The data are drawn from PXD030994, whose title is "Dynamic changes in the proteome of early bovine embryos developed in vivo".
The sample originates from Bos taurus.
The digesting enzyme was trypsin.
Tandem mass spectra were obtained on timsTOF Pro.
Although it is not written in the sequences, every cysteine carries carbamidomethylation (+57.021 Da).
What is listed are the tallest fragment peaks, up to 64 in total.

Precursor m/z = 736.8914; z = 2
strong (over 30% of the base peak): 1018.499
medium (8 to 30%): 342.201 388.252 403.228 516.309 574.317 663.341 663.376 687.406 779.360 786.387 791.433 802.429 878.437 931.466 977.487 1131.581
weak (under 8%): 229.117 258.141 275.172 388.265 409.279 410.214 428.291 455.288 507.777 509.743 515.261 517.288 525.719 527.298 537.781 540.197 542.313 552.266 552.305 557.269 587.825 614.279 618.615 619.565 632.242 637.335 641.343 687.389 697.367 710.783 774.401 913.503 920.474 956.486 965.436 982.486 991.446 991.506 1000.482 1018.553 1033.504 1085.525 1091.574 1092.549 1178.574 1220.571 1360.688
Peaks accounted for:
ion	m/z
y2	275.17
y3	388.25
y4	517.29
y5	574.32
y6	687.41
y7	802.43
y8	931.47
y9	1018.50
y9^2	509.74
y10	1131.58
b2	229.12
b3	342.20
b4	455.29
b5	542.31
b7	786.39
b9	956.49
b10	1085.53
y2-NH3	258.14
y9-H2O	1000.48
Possible identities: {"LDIISEDIGELQK": "99%"}
Molecular formula: C64H109N15O24
Error: -5.9 ppm
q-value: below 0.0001
Taxon: Bos taurus
Observed mass: 1471.768 Da